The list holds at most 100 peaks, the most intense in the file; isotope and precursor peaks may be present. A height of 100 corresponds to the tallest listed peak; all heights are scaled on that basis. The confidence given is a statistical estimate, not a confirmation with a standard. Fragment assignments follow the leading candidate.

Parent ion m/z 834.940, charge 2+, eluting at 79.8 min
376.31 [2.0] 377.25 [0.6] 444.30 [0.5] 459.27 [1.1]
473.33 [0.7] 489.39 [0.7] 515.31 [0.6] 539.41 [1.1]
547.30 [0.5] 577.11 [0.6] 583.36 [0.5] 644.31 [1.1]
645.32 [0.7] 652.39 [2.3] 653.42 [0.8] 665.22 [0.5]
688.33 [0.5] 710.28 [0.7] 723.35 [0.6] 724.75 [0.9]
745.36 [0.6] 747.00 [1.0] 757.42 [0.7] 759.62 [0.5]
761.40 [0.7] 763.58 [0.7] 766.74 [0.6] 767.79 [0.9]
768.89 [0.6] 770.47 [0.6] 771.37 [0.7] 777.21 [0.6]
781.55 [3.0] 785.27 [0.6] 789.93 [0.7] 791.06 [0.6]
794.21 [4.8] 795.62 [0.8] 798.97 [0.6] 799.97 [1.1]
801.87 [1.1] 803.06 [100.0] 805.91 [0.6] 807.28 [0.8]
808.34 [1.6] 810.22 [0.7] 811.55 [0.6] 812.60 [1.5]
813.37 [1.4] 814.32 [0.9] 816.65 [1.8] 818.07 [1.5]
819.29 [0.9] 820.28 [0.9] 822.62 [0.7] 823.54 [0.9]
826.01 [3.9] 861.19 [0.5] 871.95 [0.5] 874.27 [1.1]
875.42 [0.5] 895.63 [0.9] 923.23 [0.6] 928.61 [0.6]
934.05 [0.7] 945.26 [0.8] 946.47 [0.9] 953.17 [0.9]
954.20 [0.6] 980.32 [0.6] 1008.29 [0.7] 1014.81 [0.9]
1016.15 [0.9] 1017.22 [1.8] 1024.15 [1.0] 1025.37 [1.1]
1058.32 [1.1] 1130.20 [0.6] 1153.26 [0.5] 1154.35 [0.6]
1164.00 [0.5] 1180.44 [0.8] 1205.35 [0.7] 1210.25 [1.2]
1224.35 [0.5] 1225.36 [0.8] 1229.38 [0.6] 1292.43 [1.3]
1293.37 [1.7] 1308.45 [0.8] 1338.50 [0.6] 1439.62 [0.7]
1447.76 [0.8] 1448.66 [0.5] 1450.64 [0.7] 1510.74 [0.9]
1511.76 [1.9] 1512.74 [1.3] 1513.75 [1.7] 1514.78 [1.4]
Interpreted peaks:
376.31	y1
652.39	y3
781.55	y4
826.01	precursor-H2O²⁺
653.42	y3 isotope
Peptide: [TMT6plex]-M[Oxidation]SFYNELYK[TMT6plex] - fairly confident
Modifications: a TMT 6/10/11-plex tag on the N-terminus, oxidation on M1 and a TMT 6/10/11-plex tag on K9
Molecular formula: C72[13C]8H119N13[15N]2O21S
Theoretical neutral mass: 1667.8635 Da
Share of listed intensity explained: 6%
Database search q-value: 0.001
Protein: Nucleoporin NUP188 (NUP188, Q5SRE5)
Residues: 471-479
Order taken from the database: M1-N5, L7-Y8

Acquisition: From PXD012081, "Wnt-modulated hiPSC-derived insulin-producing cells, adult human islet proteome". Sampled organism(s): Homo sapiens. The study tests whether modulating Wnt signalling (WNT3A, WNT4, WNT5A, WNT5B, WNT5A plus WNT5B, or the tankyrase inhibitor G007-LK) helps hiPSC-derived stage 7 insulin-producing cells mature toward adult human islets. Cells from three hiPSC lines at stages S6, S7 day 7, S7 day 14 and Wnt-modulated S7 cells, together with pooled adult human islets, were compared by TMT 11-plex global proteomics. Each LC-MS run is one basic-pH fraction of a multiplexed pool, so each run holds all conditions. Experimental condition: run type: fraction series; material: hiPSC-derived pancreatic endocrine cells and adult pancreatic islets (mixed in TMT pool); extract: basic pH reversed-phase peptide fraction. Enzymatic digestion was performed using trypsin. Fragmentation by CID; spectra measured on Orbitrap Fusion. Fragment tolerance: 0.5 m/z.